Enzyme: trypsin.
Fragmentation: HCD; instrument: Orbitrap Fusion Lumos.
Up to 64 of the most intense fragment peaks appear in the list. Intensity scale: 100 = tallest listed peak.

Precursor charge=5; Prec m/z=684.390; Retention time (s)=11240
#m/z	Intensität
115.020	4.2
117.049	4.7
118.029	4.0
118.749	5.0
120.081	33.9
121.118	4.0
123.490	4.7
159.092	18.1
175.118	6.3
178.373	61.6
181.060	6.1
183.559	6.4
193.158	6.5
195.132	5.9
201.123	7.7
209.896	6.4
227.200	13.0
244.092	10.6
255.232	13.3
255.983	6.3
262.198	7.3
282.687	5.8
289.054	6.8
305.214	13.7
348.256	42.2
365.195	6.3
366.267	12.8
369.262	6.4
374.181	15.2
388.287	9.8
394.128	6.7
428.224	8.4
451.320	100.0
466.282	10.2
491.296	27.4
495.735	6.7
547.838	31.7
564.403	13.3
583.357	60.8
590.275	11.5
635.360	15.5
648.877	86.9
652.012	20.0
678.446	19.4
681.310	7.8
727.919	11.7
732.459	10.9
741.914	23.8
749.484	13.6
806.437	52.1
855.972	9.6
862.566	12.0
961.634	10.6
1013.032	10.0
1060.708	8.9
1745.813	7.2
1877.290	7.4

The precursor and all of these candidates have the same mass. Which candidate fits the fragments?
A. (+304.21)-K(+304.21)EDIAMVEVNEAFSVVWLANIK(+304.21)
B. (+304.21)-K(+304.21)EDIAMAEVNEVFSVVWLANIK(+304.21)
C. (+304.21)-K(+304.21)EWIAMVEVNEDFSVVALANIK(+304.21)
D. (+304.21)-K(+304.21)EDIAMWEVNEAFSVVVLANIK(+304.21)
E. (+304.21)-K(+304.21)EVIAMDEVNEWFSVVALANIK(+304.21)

Answer D: (+304.21)-K(+304.21)EDIAMWEVNEAFSVVVLANIK(+304.21).

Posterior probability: 99%
Peaks accounted for:
451.320,y1
648.877,b6^2+
583.357,b5^2+
806.437,b8^2+
120.081,imm(F)
547.838,b4^2+
491.296,b3^2+
741.914,b7^2+
678.446,y3
159.092,imm(W)
305.214,whole tag
749.484,y4
564.403,y2
862.566,y5
732.459,y4-NH3
244.092,internal NE
961.634,y6
1013.032,b12^2+
855.972,b9^2+
1060.708,y7
369.262,b1^2+